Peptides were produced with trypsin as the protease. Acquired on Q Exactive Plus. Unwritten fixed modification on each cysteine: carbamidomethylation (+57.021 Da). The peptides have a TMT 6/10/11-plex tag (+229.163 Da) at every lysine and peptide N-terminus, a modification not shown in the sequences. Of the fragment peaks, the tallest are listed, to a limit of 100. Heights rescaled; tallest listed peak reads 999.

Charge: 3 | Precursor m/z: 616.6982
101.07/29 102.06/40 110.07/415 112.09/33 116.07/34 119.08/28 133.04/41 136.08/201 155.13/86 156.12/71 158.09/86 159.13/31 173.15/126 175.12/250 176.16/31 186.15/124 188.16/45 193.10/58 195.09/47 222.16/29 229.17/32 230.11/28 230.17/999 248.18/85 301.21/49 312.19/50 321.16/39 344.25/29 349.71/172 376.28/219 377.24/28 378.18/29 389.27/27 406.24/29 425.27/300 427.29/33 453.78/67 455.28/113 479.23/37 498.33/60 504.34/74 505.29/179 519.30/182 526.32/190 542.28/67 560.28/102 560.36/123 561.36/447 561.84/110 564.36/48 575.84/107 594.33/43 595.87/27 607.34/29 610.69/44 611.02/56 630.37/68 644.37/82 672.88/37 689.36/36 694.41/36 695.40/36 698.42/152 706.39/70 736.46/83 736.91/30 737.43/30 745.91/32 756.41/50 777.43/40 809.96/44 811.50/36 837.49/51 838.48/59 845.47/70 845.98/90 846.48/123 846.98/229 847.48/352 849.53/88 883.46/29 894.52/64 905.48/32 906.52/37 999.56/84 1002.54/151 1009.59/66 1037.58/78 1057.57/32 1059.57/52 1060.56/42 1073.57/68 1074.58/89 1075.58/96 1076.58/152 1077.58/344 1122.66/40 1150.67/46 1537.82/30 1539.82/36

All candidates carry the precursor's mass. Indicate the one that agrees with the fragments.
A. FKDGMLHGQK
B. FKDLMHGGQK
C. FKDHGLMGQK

A, sequence FKDGMLHGQK.

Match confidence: confident, 99%
Marked peaks: 101.07 [immonium Q]; 110.07 [immonium H]; 230.17 [intact tag]; 349.71 [y4²⁺]; 376.28 [y1]; 377.24 [b1]; 425.27 [b3²⁺]; 453.78 [b4²⁺]; 504.34 [y2]; 519.30 [b5²⁺]; 561.36 [y3]; 575.84 [b6²⁺]; 610.69 [parent-H2O³⁺]; 611.02 [parent-NH3³⁺]; 644.37 [b7²⁺]; 672.88 [b8²⁺]; 698.42 [y4]; 736.91 [b9²⁺]; 811.50 [y5]; 849.53 [b3]; 999.56 [y7]; 1009.59 [a5]; 1037.58 [b5]; 1150.67 [b6]